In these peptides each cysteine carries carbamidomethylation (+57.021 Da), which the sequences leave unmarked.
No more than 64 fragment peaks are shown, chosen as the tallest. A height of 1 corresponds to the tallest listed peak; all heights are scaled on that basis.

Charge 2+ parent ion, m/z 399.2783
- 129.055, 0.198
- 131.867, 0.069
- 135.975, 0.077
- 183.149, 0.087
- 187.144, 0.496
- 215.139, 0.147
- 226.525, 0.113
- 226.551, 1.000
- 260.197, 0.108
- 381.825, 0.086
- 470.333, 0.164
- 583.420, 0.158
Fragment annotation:
y2 +LK 260.197
y4 +PL 470.333
y5 +L 583.420
b2 +TL 215.139
a2 187.144
Assignment: TLLPLLK, 0.85; or another sequence or form, 0.15
Formula: C39H72N8O9; Calculated monoisotopic mass: 796.5422 Da; Error: -0.2 ppm; Explained intensity: 40%; Cleavages seen: 3 of 6

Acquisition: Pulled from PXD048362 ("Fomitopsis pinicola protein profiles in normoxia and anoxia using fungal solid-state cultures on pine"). This sample is of Fomitopsis pinicola origin. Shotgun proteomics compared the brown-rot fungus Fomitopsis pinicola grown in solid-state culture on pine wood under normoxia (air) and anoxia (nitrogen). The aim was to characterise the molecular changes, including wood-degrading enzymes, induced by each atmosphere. Enzyme: trypsin. The peptides were measured on Orbitrap Exploris 480.